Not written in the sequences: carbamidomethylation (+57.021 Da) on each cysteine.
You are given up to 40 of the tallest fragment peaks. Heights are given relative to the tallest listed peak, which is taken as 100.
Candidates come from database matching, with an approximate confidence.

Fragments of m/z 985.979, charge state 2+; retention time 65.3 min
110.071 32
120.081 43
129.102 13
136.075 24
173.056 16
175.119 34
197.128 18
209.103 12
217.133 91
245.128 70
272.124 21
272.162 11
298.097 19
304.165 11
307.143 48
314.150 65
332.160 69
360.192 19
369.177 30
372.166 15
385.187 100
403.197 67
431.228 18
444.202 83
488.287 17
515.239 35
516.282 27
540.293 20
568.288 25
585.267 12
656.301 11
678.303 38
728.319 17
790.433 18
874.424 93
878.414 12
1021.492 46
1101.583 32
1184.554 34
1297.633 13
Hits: {"(carb)-DIPFSAIYFPVYAHCK": 0.99}
Share of listed intensity explained: 81%
Backbone bonds with an ion: 10 of 15
Species: Homo sapiens
Observed mass: 1969.943 Da
Marked peaks:
110.071 → imm(H)
120.081 → imm(F)
129.102 → y1-H2O
136.075 → imm(Y)
197.128 → internal PV
209.103 → internal AH
217.133 → internal PF-CO
245.128 → internal PF
272.124 → b2
272.162 → internal SAI
298.097 → internal HC
307.143 → y2
314.150 → internal PFS-H2O
332.160 → internal PFS
360.192 → internal PVY
369.177 → b3
372.166 → internal YAH
403.197 → internal PFSA
431.228 → internal PVYA
444.202 → y3
515.239 → y4
516.282 → internal PFSAI
568.288 → internal PVYAH
585.267 → b5-H2O
656.301 → b6-H2O
678.303 → y5
728.319 → internal PVYAHC
874.424 → y7
1021.492 → y8
1184.554 → y9
1297.633 → y10

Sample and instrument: Taxonomy: Homo sapiens. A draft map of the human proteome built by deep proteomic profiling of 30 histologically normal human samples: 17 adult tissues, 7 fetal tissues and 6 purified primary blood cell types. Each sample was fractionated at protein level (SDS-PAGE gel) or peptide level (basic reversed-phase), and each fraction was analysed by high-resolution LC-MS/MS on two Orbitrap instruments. Conditions of this sample: clinical group: histologically normal; time: adult; material: CD4+ T cells; extract: basic reversed-phase peptide fractionation; method: basic reversed-phase fractionation, LTQ Orbitrap Velos; fraction: 02. Cleavage enzyme: trypsin. Fragmentation mode: HCD.